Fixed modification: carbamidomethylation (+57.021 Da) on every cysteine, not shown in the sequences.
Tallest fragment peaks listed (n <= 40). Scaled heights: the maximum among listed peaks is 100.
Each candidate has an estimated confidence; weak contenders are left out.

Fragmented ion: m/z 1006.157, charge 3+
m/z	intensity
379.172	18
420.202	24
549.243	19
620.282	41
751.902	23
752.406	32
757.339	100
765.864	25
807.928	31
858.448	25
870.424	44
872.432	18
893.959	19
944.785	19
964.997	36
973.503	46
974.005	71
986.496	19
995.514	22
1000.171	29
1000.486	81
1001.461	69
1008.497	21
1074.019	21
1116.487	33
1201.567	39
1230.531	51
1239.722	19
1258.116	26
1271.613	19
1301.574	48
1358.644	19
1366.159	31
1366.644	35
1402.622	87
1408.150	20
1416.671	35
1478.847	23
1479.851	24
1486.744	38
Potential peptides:
#1 ALTSELANARDESKKTANDMIHAENMR [0.99]
Formula: C122H206N40O45S2; Monoisotopic mass: 3015.4502 Da; Organism: Homo sapiens; Measured neutral mass: 3015.449 Da
What each peak is: 379.172 y6 2+, 420.202 y3, 549.243 y4, 620.282 y5, 757.339 y6, 765.864 y13 2+, 807.928 b15 2+, 858.448 b16 2+, 870.424 y7, 893.959 b17 2+, 944.785 y25 3+, 1000.486 precursor-NH3 3+, 1001.461 y8, 1008.497 b19 2+, 1074.019 b20 2+, 1116.487 y9, 1201.567 y21 2+, 1230.531 y10, 1258.116 y22 2+, 1271.613 b12, 1301.574 y11, 1358.644 b13, 1366.159 y24 2+, 1402.622 y12, 1408.150 y25-NH3 2+, 1416.671 y25 2+, 1486.744 b14

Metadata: This sample is of Homo sapiens origin. Sample conditions: clinical group: rheumatoid arthritis; material: CD14+ monocytes; method: LC-MS/MS Q Exactive. The digest was prepared with trypsin. Fragmentation by HCD.